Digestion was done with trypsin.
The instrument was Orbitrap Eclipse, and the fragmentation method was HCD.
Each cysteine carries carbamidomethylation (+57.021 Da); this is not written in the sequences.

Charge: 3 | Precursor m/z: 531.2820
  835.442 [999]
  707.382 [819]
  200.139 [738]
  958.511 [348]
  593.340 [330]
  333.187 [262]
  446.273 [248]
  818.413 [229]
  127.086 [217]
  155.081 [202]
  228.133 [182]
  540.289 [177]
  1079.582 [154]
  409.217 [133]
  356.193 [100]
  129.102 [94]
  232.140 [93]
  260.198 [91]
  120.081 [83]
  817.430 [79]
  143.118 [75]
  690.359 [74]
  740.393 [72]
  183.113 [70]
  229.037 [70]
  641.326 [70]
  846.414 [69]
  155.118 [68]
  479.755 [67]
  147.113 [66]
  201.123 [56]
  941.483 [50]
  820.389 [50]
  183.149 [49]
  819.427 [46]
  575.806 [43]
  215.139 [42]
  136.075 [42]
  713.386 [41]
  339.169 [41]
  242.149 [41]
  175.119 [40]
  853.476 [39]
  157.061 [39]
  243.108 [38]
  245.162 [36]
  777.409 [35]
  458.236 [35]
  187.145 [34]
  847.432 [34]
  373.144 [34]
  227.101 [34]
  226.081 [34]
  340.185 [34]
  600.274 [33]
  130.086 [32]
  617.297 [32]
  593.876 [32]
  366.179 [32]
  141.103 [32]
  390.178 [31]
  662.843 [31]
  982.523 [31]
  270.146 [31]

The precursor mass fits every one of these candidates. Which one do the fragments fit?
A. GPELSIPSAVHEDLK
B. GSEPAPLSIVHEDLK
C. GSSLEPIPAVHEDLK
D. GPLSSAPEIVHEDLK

Best fit: D
b and y ions matched to peaks: 5 for A, 5 for B, 4 for C and 11 for D.

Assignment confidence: very high, 99%
Peak annotations: a2 127.086, y1-H2O 129.102, y1-NH3 130.086, y1 147.113, b2 155.081, y2 260.198, y9^2 540.289, y10^2 575.806, y5 641.326, y12^2 662.843, y6 740.393, y7 853.476, y8 982.523, y9 1079.582